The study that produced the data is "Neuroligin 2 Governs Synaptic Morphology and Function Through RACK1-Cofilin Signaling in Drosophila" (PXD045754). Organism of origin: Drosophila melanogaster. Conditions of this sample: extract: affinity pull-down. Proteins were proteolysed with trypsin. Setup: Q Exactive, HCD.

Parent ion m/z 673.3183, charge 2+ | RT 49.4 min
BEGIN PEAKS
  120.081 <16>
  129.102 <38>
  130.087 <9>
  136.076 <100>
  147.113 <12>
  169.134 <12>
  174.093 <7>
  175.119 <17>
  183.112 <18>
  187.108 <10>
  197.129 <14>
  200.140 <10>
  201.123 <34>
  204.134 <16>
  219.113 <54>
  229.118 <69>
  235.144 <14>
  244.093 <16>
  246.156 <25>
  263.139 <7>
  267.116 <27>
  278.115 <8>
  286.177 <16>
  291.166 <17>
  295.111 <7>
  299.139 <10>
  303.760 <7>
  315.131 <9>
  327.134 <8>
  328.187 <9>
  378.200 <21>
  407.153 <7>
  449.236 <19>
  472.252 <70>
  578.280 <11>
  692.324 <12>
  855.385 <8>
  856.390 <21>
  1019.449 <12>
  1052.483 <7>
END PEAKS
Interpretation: IDVYYNEASSGK
Probability correct: 0.99
Molecular formula: C59H88N14O22
Bonds covered: 10 of 11
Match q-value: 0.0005
Protein: Tubulin beta chain (betaTub97EF, Q9VAX7)
Protein positions: 47-58
Observed mass: 1344.622 Da
Annotated peaks:
| m/z | ion |
|---|---|
| 129.102 | y1-H2O |
| 130.087 | y1-NH3 |
| 136.076 | Imm-Y |
| 147.113 | y1 |
| 187.108 | y2-NH3 |
| 201.123 | a2 |
| 204.134 | y2 |
| 229.118 | b2 |
| 235.144 | VY-CO internal |
| 244.093 | NE internal |
| 263.139 | VY internal |
| 278.115 | YN internal |
| 291.166 | y3 |
| 299.139 | YY-CO internal |
| 315.131 | NEA internal |
| 327.134 | YY internal |
| 328.187 | b3 |
| 378.200 | y4 |
| 449.236 | y5 |
| 578.280 | y6 |
| 692.324 | y7 |
| 855.385 | y8 |